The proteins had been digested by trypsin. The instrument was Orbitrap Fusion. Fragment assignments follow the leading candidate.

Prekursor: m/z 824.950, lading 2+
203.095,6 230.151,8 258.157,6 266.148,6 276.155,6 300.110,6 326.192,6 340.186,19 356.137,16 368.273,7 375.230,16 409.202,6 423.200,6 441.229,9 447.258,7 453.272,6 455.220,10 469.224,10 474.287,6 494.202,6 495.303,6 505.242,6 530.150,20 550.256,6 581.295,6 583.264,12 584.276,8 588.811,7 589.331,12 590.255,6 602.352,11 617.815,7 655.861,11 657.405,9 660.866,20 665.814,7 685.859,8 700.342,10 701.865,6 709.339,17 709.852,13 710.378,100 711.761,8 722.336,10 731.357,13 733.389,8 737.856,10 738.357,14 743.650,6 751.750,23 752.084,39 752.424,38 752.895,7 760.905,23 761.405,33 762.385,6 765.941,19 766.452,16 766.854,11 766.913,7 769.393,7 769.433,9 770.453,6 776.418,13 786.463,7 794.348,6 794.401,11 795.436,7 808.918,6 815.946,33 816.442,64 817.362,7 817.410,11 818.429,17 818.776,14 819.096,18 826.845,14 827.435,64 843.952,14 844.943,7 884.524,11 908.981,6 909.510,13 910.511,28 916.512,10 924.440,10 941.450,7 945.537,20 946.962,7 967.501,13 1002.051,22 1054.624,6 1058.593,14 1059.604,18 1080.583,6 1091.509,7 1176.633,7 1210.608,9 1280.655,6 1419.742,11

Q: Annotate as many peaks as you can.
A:
- 710.378: y12^2
- 816.442: p-17^2
- 752.424: b7-17
- 761.405: y13^2 isotope
- 815.946: p-18^2
- 760.905: y13^2
- 340.186: internal PLE
- 375.230: y3
- 967.501: y8
- 602.352: y5
- 1419.742: y12
- 916.512: b8
- 769.433: b7
- 733.389: y6
- 230.151: b2
- 453.272: internal PLEL
- 701.865: y12-17^2
- 474.287: y4
- 1080.583: y9

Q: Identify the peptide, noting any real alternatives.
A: KTPLELSFMQVEKV (99%)
Probably mixed in: SMHLNASSIPIEHGLVQAGIALGR/3 at m/z 824.45, with b3 356.137, b4 469.224, b5 583.264, y7 657.405, y9 884.524, b9 941.450